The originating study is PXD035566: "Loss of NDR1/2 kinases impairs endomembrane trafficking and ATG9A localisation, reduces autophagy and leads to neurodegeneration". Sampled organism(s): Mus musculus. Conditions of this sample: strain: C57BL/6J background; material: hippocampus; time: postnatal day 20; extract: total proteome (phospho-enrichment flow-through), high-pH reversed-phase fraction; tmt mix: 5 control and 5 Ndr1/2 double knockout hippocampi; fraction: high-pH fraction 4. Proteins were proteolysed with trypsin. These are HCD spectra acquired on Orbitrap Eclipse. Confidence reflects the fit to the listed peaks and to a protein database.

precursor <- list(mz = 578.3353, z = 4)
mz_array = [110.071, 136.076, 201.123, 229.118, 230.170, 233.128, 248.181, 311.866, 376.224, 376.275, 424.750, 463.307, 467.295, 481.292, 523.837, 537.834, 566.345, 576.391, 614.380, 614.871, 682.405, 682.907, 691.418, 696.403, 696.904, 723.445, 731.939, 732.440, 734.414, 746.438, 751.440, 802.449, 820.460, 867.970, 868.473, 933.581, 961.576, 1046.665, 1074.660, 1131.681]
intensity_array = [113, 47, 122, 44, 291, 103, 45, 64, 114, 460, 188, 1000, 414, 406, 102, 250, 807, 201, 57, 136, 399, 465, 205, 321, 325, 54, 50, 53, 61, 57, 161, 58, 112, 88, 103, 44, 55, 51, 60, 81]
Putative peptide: (+229.16)-VREHPLLGPYVEDLSK(+229.16) (99%)
Modified residues: a TMT 6/10/11-plex tag on the N-terminus and a TMT 6/10/11-plex tag on K16
Elemental formula: C100[13C]8H174N24[15N]2O29
Calculated mass: 2309.3149 Da
Precursor error: -1.2 ppm
Backbone bonds with an ion: 13 of 15
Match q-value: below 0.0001
Observed mass: 2309.312 Da
Fragment assignments:
463.307	y2
566.345	b8^2
376.275	y1
481.292	b6^2
696.904	b10^2 iso1
696.403	b10^2
230.170	whole tag
537.834	b7^2
691.418	y4
576.391	y3
424.750	b5^2
751.440	b4
614.871	b9^2
201.123	int. LS
376.224	b4^2
110.071	immonium H
820.460	y5
868.473	b13^2 iso1
867.970	b13^2
1131.681	b8
734.414	b4-NH3
1074.660	b7
802.449	y5-H2O
614.380	b3
961.576	b6
723.445	a4
1046.665	a7
136.076	immonium Y
229.118	int. VE
933.581	a6